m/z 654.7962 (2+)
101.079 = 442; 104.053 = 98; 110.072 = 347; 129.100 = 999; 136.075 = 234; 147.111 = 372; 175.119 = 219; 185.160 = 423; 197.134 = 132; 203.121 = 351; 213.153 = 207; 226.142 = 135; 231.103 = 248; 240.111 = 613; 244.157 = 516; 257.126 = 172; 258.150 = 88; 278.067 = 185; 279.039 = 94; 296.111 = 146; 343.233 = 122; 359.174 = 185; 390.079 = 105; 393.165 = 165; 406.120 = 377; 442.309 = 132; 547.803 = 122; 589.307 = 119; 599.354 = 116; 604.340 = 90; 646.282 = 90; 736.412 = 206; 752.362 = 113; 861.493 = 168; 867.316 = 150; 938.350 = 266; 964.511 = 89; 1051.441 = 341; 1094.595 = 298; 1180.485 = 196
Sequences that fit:
* KELATDEEC(mmts)PK 0.99
PTMs: methylthio (MMTS) blocking on C9; Chemical formula: C53H89N13O21S2; Error: +3.1 ppm; Share of listed intensity explained: 18%; Bond coverage: 6 of 10; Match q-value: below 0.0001; Residues whose order the peaks leave open: T5-E8, C9-P10
Marked peaks:
| m/z | ion |
|---|---|
| 147.111 | y1 |
| 393.165 | y3 |
| 867.316 | y7 |
| 938.350 | y8 |
| 1051.441 | y9 |
| 1180.485 | y10 |
| 343.233 | a3 |
| 646.282 | precursor-NH3^2+ |

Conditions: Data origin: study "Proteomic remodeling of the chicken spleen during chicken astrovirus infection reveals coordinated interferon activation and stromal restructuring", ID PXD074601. The origin of the sample is Gallus gallus. Sample conditions: strain: specific-pathogen-free White Leghorn; material: spleen; time: 4 days post-infection. Digest: trypsin. The spectra were recorded on Q Exactive.